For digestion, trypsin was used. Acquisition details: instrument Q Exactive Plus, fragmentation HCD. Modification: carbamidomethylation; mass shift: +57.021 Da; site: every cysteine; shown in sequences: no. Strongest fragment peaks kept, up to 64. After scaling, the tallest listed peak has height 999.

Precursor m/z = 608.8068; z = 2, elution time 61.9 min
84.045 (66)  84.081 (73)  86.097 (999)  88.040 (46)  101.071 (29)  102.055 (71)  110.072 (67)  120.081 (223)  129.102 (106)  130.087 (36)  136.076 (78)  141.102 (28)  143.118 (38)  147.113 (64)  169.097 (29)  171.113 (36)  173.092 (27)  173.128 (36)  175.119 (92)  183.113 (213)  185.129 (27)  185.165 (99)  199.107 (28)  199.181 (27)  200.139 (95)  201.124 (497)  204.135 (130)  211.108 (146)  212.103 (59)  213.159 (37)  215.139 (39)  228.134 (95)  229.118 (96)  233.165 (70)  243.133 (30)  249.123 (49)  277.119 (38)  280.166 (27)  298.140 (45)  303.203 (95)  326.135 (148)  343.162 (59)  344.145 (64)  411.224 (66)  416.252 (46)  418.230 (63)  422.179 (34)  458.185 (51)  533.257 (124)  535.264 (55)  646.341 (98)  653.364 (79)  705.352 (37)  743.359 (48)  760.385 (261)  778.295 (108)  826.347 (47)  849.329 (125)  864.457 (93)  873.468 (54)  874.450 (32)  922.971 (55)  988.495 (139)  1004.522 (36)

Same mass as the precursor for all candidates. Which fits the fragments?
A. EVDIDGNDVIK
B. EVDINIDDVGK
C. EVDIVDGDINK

B; EVDINIDDVGK. Matched fragment ions of the b and y series: 6 for A, 11 for B and 6 for C.

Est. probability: 99%
Ion assignments: [(147.113, "y1 +K"), (204.135, "y2 +G"), (303.203, "y3 +V"), (418.230, "y4 +D"), (533.257, "y5 +D"), (646.341, "y6 +I"), (760.385, "y7 +N"), (873.468, "y8 +I"), (988.495, "y9 +D"), (229.118, "b2 +EV"), (344.145, "b3 +D"), (129.102, "y1-H2O"), (130.087, "y1-NH3"), (743.359, "y7-NH3"), (211.108, "b2-H2O"), (326.135, "b3-H2O"), (102.055, "a1"), (201.124, "a2"), (200.139, "int IN-CO"), (228.134, "int IN"), (343.162, "int DIN"), (458.185, "int NIDD"), (84.045, "imm. E-H2O"), (84.081, "imm. K-NH3"), (86.097, "imm. L/I"), (88.040, "imm. D")]